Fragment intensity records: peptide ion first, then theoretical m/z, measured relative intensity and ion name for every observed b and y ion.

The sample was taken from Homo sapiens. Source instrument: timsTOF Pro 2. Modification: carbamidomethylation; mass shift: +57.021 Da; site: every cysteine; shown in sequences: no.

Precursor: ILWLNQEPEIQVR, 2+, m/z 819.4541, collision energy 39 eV
402.246	98	y(3)
413.255	100	b(3)
526.339	45	b(4)
640.382	33	b(5)
741.425	77	y(6)
870.468	16	y(7)
998.527	34	y(8)
1112.569	41	y(9)
1225.654	34	y(10)

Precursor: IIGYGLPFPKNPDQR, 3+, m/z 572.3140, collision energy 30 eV
303.178	41	y(2)
379.201	72	y(6)²⁺
427.728	71	y(7)²⁺
515.257	57	y(4)
549.788	100	y(9)²⁺
629.300	51	y(5)
634.841	29	y(11)²⁺
744.883	24	y(13)²⁺
801.425	56	y(14)²⁺
854.448	89	y(7)
1001.516	11	y(8)
1098.569	24	y(9)

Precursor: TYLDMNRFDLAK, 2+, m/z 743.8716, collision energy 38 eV
218.150	48	y(2)
265.118	30	b(2)
331.234	59	y(3)
378.202	55	b(3)
446.261	9	y(4)
493.229	20	b(4)
593.329	37	y(5)
863.473	95	y(7)
894.414	10	b(7)
994.514	71	y(8)
1041.482	24	b(8)
1109.541	55	y(9)
1156.509	37	b(9)
1222.625	100	y(10)
1269.593	37	b(10)
1340.630	35	b(11)